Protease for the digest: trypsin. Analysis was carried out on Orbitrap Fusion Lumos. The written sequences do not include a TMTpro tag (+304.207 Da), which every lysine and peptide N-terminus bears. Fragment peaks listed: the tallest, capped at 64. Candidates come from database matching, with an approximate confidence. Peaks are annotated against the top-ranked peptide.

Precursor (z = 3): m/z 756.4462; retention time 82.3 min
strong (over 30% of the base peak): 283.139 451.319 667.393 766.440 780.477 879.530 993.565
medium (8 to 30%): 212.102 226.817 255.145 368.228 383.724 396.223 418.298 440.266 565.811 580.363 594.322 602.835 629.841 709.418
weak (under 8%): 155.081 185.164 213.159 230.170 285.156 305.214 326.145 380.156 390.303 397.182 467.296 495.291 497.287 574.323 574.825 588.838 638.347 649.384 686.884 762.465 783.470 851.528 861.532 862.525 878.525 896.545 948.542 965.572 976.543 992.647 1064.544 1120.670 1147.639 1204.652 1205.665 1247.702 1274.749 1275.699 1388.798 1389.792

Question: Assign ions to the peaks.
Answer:
451.319 → y(1) +K
580.363 → y(2) +E
667.393 → y(3) +S
780.477 → y(4) +L
418.298 → b(1) +I
709.418 → b(3) +YQ
766.440 → b(4) +G
879.530 → b(5) +L
993.565 → b(6) +N
1147.639 → b(8) +PG
1204.652 → b(9) +G
1275.699 → b(10) +A
649.384 → y(3)-H2O
762.465 → y(4)-H2O
862.525 → y(5)-NH3
976.543 → b(6)-NH3
390.303 → a(1)
851.528 → a(5)
965.572 → a(6)
1247.702 → a(10)
155.081 → int. PG
185.164 → int. LV-CO
212.102 → int. NP
213.159 → int. LV
283.139 → int. PGGA
285.156 → int. GLN
326.145 → int. NPGG
396.223 → int. PGGAL
495.291 → int. PGGALV
305.214 → tag ion
1205.665 → b(9) iso1

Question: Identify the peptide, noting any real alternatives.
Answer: IYQGLNPGGALVLSEK (99%)

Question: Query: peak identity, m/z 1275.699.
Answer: The peak at m/z 1275.699 comes from b(10), that is, the first 10 residues (IYQGLNPGGA), charge 1+.

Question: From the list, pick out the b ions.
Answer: b1, b3, b4, b5, b6, b8, b9 and b10.

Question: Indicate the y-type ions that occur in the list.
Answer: y1, y2, y3 and y4.